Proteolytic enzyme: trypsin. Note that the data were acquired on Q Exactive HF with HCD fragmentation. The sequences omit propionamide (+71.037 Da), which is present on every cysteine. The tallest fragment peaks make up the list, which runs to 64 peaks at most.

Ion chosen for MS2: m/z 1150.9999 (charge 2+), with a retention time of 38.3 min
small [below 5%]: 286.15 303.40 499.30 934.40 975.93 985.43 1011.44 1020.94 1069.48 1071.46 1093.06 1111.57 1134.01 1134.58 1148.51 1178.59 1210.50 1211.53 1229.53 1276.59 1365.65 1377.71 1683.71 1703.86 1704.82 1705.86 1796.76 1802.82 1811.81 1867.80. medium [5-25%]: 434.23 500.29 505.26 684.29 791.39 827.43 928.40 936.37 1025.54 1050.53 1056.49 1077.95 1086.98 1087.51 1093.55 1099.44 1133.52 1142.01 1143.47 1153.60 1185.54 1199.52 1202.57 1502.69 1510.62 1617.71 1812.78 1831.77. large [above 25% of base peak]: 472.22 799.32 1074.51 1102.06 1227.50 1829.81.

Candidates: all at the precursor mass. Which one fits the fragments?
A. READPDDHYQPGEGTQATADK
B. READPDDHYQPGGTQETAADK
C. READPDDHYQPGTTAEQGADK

A = READPDDHYQPGEGTQATADK. Count the b and y ions that match: 21 for A, 16 for B and 14 for C.

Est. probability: 99%
Peaks accounted for: b2 (286.15), y4 (434.23), b4 (472.22), y5 (505.26), b6 (684.29), y8 (791.39), b7 (799.32), b17(2+) (934.40), b8 (936.37), b18-H2O(2+) (975.93), b19-H2O(2+) (1011.44), y11-H2O (1056.49), a9 (1071.46), y11 (1074.51), b20(2+) (1077.95), b9 (1099.44), p-H2O(2+) (1142.01), y12-NH3 (1185.54), y12 (1202.57), b10 (1227.50), y13 (1365.65), y14 (1502.69), b13 (1510.62), y15 (1617.71), b16 (1796.76), y17-H2O (1811.81), y17-NH3 (1812.78), y17 (1829.81), b17 (1867.80)